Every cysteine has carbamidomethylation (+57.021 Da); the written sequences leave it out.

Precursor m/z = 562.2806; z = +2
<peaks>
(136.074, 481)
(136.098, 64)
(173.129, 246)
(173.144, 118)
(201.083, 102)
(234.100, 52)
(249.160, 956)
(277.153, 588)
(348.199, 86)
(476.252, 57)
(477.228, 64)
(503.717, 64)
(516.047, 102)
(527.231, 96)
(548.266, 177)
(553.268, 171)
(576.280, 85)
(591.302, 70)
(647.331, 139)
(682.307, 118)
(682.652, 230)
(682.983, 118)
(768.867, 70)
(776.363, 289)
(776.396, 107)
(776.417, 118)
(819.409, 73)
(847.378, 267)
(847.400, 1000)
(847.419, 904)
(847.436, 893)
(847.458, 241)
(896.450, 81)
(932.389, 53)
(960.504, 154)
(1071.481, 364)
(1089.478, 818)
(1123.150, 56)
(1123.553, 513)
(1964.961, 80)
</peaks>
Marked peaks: 548.266 is y5 | 647.331 is y6 +V | 847.419 is y8 +AE | 960.504 is y9 +L | 277.153 is b2 +YL | 348.199 is b3 +A | 477.228 is b4 +E | 249.160 is a2 | 136.074 is imm(Y)
Best hit: YLAEVQTGDK, 95%
Modified residues: none | Elemental formula: C49H78N12O18 | Theoretical neutral mass: 1122.5557 Da | Share of listed intensity explained: 35% | Backbone bonds with an ion: 5 of 9 | Protein: 14-3-3 domain-containing protein (T265_06616, A0A074ZFH9) | Residues: 262-271 | Protein's organism: Opisthorchis viverrini | Neutral mass: 1122.547 Da

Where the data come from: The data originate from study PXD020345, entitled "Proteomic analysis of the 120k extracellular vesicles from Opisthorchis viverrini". The origin of the sample is Opisthorchis viverrini. The study characterises the proteome of purified 120k extracellular vesicles secreted by adult Opisthorchis viverrini liver flukes. The vesicles were split by sequential extraction into surface peptides released by trypsin shaving, intravesicular cargo proteins and membrane proteins. Cargo and membrane proteins were each run on a gel and cut into five slices. Sample details: material: 120k extracellular vesicles from adult worm excretory/secretory products; medium: RPMI 1640 with 1% glucose; fraction: gel slice 4. Proteins were cut into peptides with trypsin. Recorded on TripleTOF 6600.